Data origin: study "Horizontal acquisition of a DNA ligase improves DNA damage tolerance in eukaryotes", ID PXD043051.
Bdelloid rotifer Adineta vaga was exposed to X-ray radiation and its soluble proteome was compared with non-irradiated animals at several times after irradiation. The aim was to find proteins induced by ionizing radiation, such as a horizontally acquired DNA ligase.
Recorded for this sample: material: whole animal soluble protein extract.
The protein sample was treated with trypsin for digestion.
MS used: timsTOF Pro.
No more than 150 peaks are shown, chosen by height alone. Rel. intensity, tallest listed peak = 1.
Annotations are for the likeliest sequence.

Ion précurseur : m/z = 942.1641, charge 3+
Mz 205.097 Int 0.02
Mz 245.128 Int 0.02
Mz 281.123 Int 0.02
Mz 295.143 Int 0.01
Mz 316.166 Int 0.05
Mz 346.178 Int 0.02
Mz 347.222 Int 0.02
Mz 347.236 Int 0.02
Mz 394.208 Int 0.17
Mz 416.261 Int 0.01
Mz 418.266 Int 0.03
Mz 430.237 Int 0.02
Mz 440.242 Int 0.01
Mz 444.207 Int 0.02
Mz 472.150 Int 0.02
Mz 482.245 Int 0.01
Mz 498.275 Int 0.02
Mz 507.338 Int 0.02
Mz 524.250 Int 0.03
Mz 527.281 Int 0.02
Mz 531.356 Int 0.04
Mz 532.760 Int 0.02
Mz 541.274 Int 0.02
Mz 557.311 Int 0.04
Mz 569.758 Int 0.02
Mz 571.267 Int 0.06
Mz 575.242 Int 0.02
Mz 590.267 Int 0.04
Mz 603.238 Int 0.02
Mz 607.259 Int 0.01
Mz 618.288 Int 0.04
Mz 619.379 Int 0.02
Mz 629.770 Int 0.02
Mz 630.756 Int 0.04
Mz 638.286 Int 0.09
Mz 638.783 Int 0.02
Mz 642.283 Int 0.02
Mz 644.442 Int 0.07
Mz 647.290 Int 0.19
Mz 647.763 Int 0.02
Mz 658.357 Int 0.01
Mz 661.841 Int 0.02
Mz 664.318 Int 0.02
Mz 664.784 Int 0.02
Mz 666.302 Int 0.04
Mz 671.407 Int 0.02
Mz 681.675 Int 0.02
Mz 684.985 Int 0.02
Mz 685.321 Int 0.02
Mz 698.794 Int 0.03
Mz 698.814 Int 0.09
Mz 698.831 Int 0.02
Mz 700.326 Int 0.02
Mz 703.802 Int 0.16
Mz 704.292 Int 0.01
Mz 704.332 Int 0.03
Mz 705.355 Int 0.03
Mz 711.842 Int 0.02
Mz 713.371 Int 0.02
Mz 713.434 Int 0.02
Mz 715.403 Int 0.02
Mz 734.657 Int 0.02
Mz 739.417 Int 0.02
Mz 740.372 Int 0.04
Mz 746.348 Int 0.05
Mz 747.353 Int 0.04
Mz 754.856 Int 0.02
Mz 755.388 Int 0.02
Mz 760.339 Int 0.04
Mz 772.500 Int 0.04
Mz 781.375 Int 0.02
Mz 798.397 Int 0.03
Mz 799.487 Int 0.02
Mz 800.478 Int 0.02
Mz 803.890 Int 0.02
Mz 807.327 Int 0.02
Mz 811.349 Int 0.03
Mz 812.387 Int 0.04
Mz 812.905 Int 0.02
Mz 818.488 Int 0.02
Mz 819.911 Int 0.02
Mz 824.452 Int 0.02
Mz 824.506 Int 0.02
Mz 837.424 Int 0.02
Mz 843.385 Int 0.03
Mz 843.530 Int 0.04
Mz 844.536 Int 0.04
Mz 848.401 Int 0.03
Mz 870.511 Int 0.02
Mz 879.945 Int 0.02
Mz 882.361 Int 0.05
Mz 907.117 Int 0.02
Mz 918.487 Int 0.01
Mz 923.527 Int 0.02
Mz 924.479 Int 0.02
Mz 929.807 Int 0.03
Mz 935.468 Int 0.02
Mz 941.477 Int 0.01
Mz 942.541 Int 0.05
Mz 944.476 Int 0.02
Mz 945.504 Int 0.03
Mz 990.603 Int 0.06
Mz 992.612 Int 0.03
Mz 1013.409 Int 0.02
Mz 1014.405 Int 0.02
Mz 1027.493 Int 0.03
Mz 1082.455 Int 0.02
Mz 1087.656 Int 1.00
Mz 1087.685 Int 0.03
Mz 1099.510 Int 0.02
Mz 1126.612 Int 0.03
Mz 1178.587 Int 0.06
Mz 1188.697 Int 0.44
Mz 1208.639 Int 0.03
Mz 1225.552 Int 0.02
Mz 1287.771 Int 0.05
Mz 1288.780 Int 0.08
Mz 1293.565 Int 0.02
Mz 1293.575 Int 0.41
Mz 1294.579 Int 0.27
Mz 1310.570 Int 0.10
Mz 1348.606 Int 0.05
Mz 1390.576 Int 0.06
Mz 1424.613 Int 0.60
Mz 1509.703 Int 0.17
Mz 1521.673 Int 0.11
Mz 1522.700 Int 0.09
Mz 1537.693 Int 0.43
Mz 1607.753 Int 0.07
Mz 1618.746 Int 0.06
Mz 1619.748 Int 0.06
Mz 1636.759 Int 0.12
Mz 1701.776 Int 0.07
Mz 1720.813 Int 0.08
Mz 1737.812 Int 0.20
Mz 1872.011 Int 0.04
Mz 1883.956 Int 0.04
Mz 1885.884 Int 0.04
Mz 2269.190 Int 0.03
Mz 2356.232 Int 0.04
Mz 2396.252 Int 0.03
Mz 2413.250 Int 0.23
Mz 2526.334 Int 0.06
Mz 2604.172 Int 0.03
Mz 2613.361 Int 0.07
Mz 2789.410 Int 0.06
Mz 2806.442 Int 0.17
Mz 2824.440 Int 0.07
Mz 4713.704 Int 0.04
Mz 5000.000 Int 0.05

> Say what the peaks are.
418.266 [y4+], 531.356 [y5+ +L], 644.442 [y6+ +L], 772.500 [y7+ +Q], 843.530 [y8+ +A], 990.603 [y9+ +F], 1087.656 [y10+ +P], 1188.697 [y11+ +T], 1287.771 [y12+ +V], 945.504 [y17++], 2269.190 [y20+ +ELH], 2356.232 [y21+ +S], 2413.250 [y22+ +G], 2526.334 [y23+ +I], 2613.361 [y24+ +S], 685.321 [b7+], 798.397 [b8+ +L], 935.468 [b9+ +H], 1293.575 [b12+ +QDD], 647.290 [b12++], 1424.613 [b13+ +M], 1537.693 [b14+ +I], 1636.759 [b15+ +V], 1737.812 [b16+ +T], 1872.011 [y17-H2O+], 2396.252 [y22-NH3+], 281.123 [b3-H2O+], 394.208 [b4-H2O+], 781.375 [b8-NH3+], 638.286 [b12-H2O++], 703.802 [b13-H2O++], 704.292 [b13-NH3++], 760.339 [b14-H2O++], 1618.746 [b15-H2O+], 1509.703 [a14+], 245.128 [internal-PF], 316.166 [internal-PFA], 346.178 [internal-TPF], 557.311 [internal-PFAQL], 638.783 [b12-H2O++ isotope], 844.536 [y8+ isotope], 1294.579 [b12+ isotope], 1619.748 [b15-H2O+ isotope]

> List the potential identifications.
NPSIGSELHQDDMIVTPFAQLLASLK
Confidence: 99%

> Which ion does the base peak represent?
m/z 1087.656 is labelled y10+, which refers to the last 10 residues (PFAQLLASLK), charge 1+.